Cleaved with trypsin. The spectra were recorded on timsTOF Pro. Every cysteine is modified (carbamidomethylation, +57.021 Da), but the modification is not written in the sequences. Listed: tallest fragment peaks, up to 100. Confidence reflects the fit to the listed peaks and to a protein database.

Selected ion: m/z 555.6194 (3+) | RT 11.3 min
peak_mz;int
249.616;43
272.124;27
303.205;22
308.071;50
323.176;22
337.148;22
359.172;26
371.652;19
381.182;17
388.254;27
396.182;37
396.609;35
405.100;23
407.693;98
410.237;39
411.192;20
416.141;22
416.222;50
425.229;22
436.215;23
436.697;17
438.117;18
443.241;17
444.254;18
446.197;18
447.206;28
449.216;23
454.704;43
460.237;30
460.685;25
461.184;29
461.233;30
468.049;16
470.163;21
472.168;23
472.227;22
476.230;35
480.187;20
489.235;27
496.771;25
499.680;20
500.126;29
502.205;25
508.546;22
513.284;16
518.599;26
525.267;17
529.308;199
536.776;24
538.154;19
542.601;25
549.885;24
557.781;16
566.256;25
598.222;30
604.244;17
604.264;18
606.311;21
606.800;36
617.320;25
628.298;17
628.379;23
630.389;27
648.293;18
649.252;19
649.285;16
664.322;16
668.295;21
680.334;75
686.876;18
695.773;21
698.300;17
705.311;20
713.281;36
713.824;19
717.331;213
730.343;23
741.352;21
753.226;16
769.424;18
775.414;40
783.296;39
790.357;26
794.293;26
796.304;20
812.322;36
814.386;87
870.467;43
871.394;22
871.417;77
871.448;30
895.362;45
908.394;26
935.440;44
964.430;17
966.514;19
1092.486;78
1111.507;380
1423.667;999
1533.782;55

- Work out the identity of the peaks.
  529.308 -> y4; 628.379 -> y5; 775.414 -> y6; 935.440 -> y7; 606.311 -> y9 2+; 1423.667 -> y11; 617.320 -> b5; 871.448 -> y7-CH4SO; 1533.782 -> y12-H2O; 489.235 -> int(PDYI); 796.304 -> int(PDYICM(ox))

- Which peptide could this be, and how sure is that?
  LKPDYICM(ox)VPEKR
Match probability: 98%

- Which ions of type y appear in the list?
  y4, y5, y6, y7, y9 and y11.

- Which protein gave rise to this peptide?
  Pyridoxine 5'-phosphate synthase (pdxJ, B2URE7), residues 90 to 102.